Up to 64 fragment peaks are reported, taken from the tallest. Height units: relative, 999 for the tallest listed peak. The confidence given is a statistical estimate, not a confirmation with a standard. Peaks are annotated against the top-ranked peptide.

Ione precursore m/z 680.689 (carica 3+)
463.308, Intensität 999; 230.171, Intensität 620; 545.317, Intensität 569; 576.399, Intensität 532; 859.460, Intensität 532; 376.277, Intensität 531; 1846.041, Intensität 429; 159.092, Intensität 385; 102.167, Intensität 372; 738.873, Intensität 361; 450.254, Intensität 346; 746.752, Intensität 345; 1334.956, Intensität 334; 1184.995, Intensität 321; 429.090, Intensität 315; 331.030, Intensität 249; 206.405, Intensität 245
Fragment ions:
376.28,y1
463.31,y2
576.40,y3
545.32,b3
859.46,b5
159.09,Imm-W
230.17,tag ion
Possible identities:
  (+229.16)-SLDWQMDMDLLSK(+229.16) [90%]
Modifications: a TMT 6/10/11-plex tag on the N-terminus and a TMT 6/10/11-plex tag on K13
Molecular formula: C84[13C]8H148N18[15N]2O27S2
Intensity explained: 56%
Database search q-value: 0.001
Source protein: 26S proteasome non-ATPase regulatory subunit 6 (Psmd6, Q6PCT9)
Position in protein: 60-72
Species: Rattus norvegicus
Neutral mass: 2039.045 Da
Order not fixed by the main ion series: S1-D3, W4-Q5, M6-L10

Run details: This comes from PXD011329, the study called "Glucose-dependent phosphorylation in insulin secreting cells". The analysed material came from Rattus norvegicus. Sample details: strain: INS-1E; material: cell lysate; medium: Krebs-Ringer bicarbonate HEPES buffer; multiplexed conditions: high glucose 16.7 mM and low glucose 2.5 mM at 5, 30 and 60 min. The sample was digested using trypsin. Spectra from LTQ Orbitrap Elite.